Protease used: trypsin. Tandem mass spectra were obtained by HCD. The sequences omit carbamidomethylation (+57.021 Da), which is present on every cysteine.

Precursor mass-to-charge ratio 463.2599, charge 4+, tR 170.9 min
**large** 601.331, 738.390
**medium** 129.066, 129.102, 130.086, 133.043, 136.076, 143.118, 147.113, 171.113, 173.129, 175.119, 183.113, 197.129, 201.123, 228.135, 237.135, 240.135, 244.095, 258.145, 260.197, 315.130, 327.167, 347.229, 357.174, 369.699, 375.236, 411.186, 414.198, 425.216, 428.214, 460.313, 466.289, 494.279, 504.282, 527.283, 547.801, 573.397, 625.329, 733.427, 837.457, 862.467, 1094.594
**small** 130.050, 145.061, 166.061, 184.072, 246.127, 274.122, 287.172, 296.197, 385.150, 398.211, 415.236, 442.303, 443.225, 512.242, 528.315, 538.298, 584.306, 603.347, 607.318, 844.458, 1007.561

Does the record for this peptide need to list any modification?
The answer is no.

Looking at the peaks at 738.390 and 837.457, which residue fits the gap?
A residue mass of 99.068, that of valine (V), matches the observed gap of 99.067.

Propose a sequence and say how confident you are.
AGLGSGLSLSGLVHPELSR - 99%

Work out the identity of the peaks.
175.119 is y1, 375.236 is y3, 504.282 is y4, 601.331 is y5, 738.390 is y6, 369.699 is y6^2, 837.457 is y7, 1007.561 is y9, 1094.594 is y10, 547.801 is y10^2, 129.066 is b2, 443.225 is b6, 584.306 is y5-NH3, 425.216 is b6-H2O, 538.298 is b7-H2O, 625.329 is b8-H2O, 240.135 is int. LGS-H2O, 258.145 is int. LGS
Probable second peptide in the scan: INEAVECLLSLK [z=3] - 147.113 is y1, 228.135 is b2, 260.197 is y2, 347.229 is y3, 357.174 is b3, 428.214 is b4, 460.313 is y4, 527.283 is b5, 573.397 is y5, 733.427 is y6, 862.467 is y7